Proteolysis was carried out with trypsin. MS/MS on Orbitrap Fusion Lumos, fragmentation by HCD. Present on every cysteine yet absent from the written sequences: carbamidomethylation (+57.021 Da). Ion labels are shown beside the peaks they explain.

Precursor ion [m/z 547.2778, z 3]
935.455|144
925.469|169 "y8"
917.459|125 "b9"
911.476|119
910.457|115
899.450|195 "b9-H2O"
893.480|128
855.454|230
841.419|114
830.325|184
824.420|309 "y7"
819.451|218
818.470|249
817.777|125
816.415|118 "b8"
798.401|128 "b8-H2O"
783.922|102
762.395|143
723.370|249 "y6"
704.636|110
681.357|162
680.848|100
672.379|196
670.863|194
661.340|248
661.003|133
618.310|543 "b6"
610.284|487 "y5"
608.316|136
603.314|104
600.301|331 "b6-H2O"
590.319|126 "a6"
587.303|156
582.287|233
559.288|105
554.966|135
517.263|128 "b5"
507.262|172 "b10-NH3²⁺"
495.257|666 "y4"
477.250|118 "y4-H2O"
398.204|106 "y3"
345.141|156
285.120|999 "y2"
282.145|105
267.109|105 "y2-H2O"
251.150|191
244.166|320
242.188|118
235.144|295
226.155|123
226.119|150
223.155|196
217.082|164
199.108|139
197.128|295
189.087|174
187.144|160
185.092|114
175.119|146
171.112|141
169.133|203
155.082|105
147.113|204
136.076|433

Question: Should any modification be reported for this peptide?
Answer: No.

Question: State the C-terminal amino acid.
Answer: Glutamate (E).

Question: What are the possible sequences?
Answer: KADTTTPTTIDPIHE
How sure: 99%

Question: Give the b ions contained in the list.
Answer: b5, b6, b8 and b9.